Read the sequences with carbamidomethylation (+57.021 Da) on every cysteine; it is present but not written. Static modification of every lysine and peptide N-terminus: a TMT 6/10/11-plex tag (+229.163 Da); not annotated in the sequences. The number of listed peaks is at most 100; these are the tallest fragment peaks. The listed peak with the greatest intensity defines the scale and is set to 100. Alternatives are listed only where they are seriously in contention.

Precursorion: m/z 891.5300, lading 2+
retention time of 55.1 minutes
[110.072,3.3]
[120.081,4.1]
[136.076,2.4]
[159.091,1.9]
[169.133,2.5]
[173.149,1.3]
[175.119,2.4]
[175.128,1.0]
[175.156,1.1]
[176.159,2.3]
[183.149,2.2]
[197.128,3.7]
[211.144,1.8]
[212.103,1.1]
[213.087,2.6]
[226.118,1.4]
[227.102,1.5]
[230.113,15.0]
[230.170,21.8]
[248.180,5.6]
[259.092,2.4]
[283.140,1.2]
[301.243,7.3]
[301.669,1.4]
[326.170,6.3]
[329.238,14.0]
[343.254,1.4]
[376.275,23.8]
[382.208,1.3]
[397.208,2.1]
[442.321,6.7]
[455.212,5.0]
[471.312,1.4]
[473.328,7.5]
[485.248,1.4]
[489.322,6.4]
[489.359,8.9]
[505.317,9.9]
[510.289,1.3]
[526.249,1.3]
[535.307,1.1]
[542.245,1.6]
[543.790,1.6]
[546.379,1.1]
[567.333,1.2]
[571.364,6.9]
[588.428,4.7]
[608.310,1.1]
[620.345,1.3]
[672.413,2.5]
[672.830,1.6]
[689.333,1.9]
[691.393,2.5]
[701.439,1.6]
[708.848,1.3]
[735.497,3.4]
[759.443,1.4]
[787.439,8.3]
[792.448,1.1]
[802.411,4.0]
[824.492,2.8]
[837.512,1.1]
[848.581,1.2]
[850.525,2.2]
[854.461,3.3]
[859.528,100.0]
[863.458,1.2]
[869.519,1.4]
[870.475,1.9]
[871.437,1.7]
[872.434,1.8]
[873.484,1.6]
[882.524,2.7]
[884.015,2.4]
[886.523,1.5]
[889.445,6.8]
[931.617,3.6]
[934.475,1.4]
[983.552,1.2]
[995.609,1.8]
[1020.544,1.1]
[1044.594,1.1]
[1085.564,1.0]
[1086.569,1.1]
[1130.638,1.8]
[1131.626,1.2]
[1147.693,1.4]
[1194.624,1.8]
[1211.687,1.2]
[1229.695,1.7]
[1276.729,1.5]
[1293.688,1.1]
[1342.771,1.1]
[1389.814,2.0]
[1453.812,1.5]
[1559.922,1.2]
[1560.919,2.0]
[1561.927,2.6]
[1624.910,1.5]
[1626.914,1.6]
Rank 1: VLETDM[Oxidation]LFVLK 99%
Elemental formula: C77[13C]8H142N14[15N]2O22S
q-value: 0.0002
Organism: Oceanidesulfovibrio marinus
Precursor neutral mass: 1781.045 Da
Stretches of unproven order: none
Assigned peaks:
y1	376.28
y2	489.36
y3	588.43
y4	735.50
y5	848.58
y6	995.61
y8	1211.69
y10	1453.81
b1	329.24
b2	442.32
b3	571.36
b4	672.41
b5	787.44
b6	934.48
b8	1194.62
b9	1293.69
y6-CH4SO	931.62
y8-CH4SO	1147.69
y9-CH4SO	1276.73
y10-CH4SO	1389.81
b6-CH4SO	870.48
b7-CH4SO	983.55
b9-CH4SO	1229.70
b10-CH4SO	1342.77
a1	301.24
a5	759.44
p-CH4SO^2	859.53
p-H2O^2	882.52
immonium F	120.08
cleaved tag	230.17

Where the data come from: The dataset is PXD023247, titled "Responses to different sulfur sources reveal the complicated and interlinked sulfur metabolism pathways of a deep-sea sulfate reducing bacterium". The sample derives from Oceanidesulfovibrio marinus. Experimental condition: run type: fraction series; strain: CS1; material: cells. Enzymatic digestion was performed using trypsin. Spectra were recorded on Q Exactive Plus using HCD fragmentation.